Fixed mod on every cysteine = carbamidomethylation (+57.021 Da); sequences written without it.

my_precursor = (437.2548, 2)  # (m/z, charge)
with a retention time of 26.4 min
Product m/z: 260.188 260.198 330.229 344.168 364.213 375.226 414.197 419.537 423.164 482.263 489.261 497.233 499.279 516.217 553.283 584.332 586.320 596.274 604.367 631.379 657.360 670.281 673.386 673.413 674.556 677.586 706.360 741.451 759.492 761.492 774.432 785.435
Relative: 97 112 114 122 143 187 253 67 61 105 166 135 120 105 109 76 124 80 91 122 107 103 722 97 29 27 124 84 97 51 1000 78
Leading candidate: VTAINDLK, probability 99%
Calculated mass: 872.4967 Da; Precursor mass error: -1.9 ppm; Intensity explained: 56%; Bonds covered: 5 of 7; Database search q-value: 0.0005; From protein: TonB-linked outer membrane protein, SusC/RagA family (SAMN05444388_1266, A0A1M5W982); Protein positions: 627-634; Organism: Flavobacterium johnsoniae; Precursor neutral mass: 872.495 Da; Order taken from the database: A3-I4, L7-K8
Marked peaks:
y2	260.20
y3	375.23
internal AIND	414.20
b5-NH3	482.26
y4	489.26
b5	499.28
y5-H2O	584.33
y6	673.39
y7	774.43

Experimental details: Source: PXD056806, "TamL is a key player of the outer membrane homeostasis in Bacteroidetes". The sample was taken from Flavobacterium johnsoniae. Sample details: medium: CYE medium. The digest was prepared with trypsin. Measurements were performed with timsTOF Pro as the instrument.